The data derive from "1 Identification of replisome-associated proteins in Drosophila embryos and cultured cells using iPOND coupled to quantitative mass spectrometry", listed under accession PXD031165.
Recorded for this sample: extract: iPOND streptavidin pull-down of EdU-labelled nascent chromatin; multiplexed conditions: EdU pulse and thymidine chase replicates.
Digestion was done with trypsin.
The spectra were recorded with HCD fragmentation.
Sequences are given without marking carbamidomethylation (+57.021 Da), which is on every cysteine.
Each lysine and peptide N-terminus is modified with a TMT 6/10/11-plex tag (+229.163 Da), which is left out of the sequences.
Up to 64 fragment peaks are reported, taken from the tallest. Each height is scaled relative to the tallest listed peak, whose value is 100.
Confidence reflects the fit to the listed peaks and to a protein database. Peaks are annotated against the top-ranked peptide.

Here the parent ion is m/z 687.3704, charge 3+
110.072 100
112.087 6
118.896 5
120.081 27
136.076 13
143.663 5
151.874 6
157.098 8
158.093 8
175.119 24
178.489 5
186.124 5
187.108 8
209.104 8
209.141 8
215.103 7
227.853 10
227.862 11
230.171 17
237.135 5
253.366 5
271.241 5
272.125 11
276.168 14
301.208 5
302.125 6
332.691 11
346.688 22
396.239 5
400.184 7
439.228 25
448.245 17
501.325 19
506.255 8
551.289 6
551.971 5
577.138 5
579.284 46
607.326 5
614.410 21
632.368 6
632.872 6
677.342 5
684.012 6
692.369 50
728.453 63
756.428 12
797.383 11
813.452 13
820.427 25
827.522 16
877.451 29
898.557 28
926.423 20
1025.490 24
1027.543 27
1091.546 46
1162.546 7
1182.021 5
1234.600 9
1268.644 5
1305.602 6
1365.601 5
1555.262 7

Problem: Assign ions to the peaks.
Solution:
y1 +R	175.119
y2 +T	276.168
y4 +TE	506.255
y6 +YQ	797.383
y7 +E	926.423
y8 +V	1025.490
y9 +H	1162.546
b3 +GIT	501.325
b4 +I	614.410
b5 +N	728.453
b6 +V	827.522
b7 +A	898.557
b10++ +HVE	632.368
y1-NH3	158.093
Imm-H	110.072
Imm-R-NH3	112.087
Imm-Y	136.076
tag ion	230.171
b10++ M+1	632.872

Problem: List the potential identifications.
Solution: GITINVAHVEYQTETR
Confidence in the match: near certain, 99%

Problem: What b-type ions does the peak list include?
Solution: b3, b4, b5, b6, b7 and b10.